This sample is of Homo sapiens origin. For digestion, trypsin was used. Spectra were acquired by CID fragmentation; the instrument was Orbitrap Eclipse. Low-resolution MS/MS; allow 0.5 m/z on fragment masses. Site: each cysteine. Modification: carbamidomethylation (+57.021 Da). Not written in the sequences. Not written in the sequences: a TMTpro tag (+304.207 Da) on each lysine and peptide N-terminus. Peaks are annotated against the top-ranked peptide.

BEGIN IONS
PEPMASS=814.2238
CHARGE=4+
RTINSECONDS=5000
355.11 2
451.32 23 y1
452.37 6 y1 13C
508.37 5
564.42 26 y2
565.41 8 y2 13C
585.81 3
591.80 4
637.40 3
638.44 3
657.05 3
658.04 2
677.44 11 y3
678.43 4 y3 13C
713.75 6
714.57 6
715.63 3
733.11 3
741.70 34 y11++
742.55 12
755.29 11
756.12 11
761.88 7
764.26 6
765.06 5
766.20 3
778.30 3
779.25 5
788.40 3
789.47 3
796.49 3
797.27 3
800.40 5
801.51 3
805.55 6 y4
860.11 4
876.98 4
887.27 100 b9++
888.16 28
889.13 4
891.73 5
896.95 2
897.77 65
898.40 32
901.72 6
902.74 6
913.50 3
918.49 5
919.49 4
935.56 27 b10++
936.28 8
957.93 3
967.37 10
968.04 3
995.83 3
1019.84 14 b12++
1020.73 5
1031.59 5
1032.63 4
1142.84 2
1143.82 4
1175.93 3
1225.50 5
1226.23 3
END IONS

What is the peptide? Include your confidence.
DLWYLDTEKPPAPSQVQLIK
Match confidence: near certain

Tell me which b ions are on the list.
b9, b10 and b12.

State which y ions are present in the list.
y1, y2, y3, y4 and y11.

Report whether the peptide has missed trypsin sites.
Count: 0.